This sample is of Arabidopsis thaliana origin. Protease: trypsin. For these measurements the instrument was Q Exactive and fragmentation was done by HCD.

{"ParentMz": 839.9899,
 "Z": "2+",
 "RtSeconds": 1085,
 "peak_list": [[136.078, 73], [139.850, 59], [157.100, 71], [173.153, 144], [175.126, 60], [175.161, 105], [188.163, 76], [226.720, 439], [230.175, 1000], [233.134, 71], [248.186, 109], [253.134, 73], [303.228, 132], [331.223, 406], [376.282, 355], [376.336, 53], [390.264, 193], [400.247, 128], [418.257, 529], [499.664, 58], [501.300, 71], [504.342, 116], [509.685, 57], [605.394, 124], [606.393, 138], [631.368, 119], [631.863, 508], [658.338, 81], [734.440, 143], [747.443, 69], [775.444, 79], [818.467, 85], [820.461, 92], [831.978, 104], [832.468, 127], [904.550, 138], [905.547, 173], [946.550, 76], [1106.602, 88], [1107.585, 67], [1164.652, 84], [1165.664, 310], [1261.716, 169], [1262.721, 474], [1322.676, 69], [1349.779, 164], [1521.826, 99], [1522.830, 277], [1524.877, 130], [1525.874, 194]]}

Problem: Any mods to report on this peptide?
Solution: Yes, it bears a TMT 6/10/11-plex tag on the N-terminus and a TMT 6/10/11-plex tag on K11.

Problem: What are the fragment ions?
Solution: 376.28 y1 +K[TMT6plex]; 504.34 y2 +Q; 605.39 y3 +T; 734.44 y4 +E; 904.55 y6 +GL; 1164.65 y8 +PY; 1261.72 y9 +P; 631.37 y9++; 331.22 b1 +[TMT6plex]-T; 418.26 b2 +S; 775.44 b5 +PPY; 832.47 b6 +G; 400.25 b2-H2O; 303.23 a1; 390.26 a2; 747.44 a5; 136.08 Y immonium; 230.18 whole tag

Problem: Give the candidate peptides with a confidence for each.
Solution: [TMT6plex]-TSPPYGLETQK[TMT6plex]
Est. probability: 99%
Other possibilities: none close

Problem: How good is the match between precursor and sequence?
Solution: That is an error of +18.4 ppm, since the calculated m/z is 839.9744.

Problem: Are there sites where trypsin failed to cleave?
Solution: No.

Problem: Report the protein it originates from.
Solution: Jacalin-related lectin 33 (JAL33, O04311), residues 104 to 114; number of other genes with the same peptide: 4.

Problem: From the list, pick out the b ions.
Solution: b1, b2, b5 and b6.